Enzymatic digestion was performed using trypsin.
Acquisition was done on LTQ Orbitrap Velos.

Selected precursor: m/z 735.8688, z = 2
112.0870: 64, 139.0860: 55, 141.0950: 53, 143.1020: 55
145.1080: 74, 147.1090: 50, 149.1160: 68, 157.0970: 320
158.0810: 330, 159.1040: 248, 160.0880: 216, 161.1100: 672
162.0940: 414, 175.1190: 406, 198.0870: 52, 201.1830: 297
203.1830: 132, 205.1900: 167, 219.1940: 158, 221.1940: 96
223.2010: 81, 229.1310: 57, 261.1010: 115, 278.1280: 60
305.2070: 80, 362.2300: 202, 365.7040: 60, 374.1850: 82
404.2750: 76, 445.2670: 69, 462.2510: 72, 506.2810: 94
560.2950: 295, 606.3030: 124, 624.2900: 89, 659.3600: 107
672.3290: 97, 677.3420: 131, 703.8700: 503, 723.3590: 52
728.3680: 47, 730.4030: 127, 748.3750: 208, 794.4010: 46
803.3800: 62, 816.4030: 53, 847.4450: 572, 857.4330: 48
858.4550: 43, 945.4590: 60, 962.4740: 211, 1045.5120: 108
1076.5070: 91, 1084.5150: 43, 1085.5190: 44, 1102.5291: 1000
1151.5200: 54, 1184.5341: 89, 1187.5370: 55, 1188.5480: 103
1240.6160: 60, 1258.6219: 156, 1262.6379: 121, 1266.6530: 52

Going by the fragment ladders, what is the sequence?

For the precursor at m/z 735.8688 in charge state 2+, the neutral mass is 1469.723 Da.

We read the y series from the C-terminus, starting from water plus a proton (19.018):
y1 175.1190: +156.1012 = R
y2 278.1280: +103.0090 = C
y4 462.2510: +184.1230 = a gap that fits A + L/I (order open)
y6 606.3030: +144.0520 = a gap that fits G + S (order open)
y7 677.3420: +71.0390 = A
y8 748.3750: +71.0330 = A
y9 847.4450: +99.0700 = V
y10 962.4740: +115.0290 = D
Final y -> MH+: 508.26 = a gap that fits G + M(+15.99), after taking off the terminal +304.21 (order open)

Reading the b ions from the N-terminus, with a proton (1.007) as the start:
b1 362.2300: +361.2227 = G with the terminal +304.21
b3 624.2900: +262.0600 = a gap that fits D + M(+15.99) (order open)
b4 723.3590: +99.0690 = V
b5 794.4010: +71.0420 = A

The complement of y 962.4740 lies 147.03 from b 362.2300: M(+15.99)

So far the sequence reads (itraq8)-GM(ox)DVAA(144.0520 Da)(184.1230 Da)CR, with masses in place of the unread parts.

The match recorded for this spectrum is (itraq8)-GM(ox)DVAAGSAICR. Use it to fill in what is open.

GS accounts for the 144.0520 gap (calc. 144.053).
AI accounts for the 184.1230 gap (calc. 184.121).
The whole peptide comes to 1469.727 Da, against 1469.723 measured.

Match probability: 99%
Annotated peaks: 175.1190 is y1; 278.1280 is y2; 462.2510 is y4; 606.3030 is y6; 677.3420 is y7; 748.3750 is y8; 847.4450 is y9; 962.4740 is y10; 362.2300 is b1; 624.2900 is b3; 723.3590 is b4; 794.4010 is b5; 261.1010 is y2-NH3; 374.1850 is y3-NH3; 945.4590 is y10-NH3; 1045.5120 is y11-CH4SO; 560.2950 is b3-CH4SO; 730.4030 is b5-CH4SO; 703.8700 is parent-CH4SO^2; 112.0870 is imm R-NH3